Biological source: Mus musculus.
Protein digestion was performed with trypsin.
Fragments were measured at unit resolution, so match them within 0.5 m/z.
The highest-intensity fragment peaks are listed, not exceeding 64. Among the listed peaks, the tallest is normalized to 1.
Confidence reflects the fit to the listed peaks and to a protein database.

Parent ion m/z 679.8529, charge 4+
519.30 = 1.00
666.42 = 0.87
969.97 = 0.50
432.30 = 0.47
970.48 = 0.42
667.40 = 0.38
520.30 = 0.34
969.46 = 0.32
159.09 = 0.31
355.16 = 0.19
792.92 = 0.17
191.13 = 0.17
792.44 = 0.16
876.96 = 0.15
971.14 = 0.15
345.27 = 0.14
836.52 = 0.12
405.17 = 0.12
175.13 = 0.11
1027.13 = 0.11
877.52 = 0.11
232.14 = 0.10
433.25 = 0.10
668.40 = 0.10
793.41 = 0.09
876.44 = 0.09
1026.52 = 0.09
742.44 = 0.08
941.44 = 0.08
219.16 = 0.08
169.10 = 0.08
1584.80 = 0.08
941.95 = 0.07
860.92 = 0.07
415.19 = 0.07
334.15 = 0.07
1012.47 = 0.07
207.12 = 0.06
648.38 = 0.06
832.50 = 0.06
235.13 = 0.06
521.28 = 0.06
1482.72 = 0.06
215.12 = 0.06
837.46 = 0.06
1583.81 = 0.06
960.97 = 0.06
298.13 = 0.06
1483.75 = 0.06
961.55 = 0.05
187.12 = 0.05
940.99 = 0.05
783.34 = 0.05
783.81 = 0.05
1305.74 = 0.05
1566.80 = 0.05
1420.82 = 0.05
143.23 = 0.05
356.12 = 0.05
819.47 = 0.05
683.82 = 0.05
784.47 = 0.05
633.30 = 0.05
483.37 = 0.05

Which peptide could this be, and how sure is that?
AFWLDLSHNRLETPAEGLFSSLGR
Certainty: very strong

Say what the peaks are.
175.13 = y1, 232.14 = y2, 345.27 = y3, 432.30 = y4, 519.30 = y5, 666.42 = y6, 836.52 = y8, 483.37 = y9^2, 219.16 = b2, 405.17 = b3, 633.30 = b5, 970.48 = b8, 1482.72 = b12, 1583.81 = b13, 792.44 = b13^2, 876.44 = b15^2, 941.44 = b16^2, 969.97 = b17^2, 215.12 = y2-17, 415.19 = y4-17, 648.38 = y6-18, 819.47 = y8-17, 1566.80 = b13-17, 191.13 = a2, 159.09 = Imm-W, 433.25 = y4 M+1, 520.30 = y5 M+1, 667.40 = y6 M+1, 837.46 = y8 M+1, 1483.75 = b12 M+1

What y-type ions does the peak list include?
y1, y2, y3, y4, y5, y6, y8 and y9.

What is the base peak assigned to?
m/z: 519.30 | Ion: y5 | Description: the last 5 residues (SSLGR), charge 1+

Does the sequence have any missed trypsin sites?
1: after R10.